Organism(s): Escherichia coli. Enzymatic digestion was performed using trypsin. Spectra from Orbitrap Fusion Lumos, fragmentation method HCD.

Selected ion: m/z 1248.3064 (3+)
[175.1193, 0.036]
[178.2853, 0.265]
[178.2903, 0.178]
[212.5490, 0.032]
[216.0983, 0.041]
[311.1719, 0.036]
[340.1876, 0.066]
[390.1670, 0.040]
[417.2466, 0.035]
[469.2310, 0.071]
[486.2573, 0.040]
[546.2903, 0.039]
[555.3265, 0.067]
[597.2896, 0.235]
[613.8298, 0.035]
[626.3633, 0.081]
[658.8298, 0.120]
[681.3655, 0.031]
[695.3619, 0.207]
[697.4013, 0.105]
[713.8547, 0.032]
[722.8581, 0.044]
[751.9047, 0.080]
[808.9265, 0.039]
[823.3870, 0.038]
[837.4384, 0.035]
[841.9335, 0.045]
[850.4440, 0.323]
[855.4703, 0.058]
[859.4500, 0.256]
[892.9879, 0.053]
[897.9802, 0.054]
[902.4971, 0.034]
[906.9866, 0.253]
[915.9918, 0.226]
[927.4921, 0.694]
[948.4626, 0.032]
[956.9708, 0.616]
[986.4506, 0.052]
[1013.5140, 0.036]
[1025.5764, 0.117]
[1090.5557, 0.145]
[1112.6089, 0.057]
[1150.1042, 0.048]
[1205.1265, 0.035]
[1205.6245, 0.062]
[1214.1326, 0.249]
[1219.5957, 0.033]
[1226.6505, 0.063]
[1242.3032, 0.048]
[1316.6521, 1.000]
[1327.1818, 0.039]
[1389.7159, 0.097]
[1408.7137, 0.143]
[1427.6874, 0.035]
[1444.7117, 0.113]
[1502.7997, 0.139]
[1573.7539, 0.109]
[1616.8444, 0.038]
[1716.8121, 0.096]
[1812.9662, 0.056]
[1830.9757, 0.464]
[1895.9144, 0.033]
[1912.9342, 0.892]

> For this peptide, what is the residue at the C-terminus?
Arginine, written R.

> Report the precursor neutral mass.
It is 3741.897 Da, since (m/z − 1.00728) × 3 gives that value.

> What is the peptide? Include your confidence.
KGGVNVAAGTGISNYINTIPVE(+14.02)EQPEYPGNLELER [85%]

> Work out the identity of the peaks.
175.1193 -> y1, 417.2466 -> y3, 546.2903 -> y4, 927.4921 -> y8, 1090.5557 -> y9, 1219.5957 -> y10, 1316.6521 -> y11, 658.8298 -> y11²⁺, 1444.7117 -> y12, 722.8581 -> y12²⁺, 1573.7539 -> y13, 1716.8121 -> y14, 1912.9342 -> y16, 956.9708 -> y16²⁺, 1013.5140 -> y17²⁺, 555.3265 -> b6, 626.3633 -> b7, 697.4013 -> b8, 855.4703 -> b10, 1025.5764 -> b12, 1112.6089 -> b13, 1226.6505 -> b14, 613.8298 -> b14²⁺, 1389.7159 -> b15, 695.3619 -> b15²⁺, 1502.7997 -> b16, 751.9047 -> b16²⁺, 1616.8444 -> b17, 808.9265 -> b17²⁺, 859.4500 -> b18²⁺, 1830.9757 -> b19, 915.9918 -> b19²⁺, 1150.1042 -> b23²⁺, 1214.1326 -> b24²⁺, 1327.1818 -> b26²⁺, 1408.7137 -> b27²⁺, 1427.6874 -> y12-NH3, 713.8547 -> y12-H2O²⁺, 1895.9144 -> y16-NH3, 948.4626 -> y16-NH3²⁺, 850.4440 -> b18-H2O²⁺, 1812.9662 -> b19-H2O, 906.9866 -> b19-H2O²⁺, 1205.1265 -> b24-H2O²⁺, 1205.6245 -> b24-NH3²⁺, 1242.3032 -> parent-H2O³⁺, 216.0983 -> int(NT), 340.1876 -> int(PVE(+14.02)), 390.1670 -> int(PEY), 469.2310 -> int(PVE(+14.02)E), 597.2896 -> int(PVE(+14.02)EQ)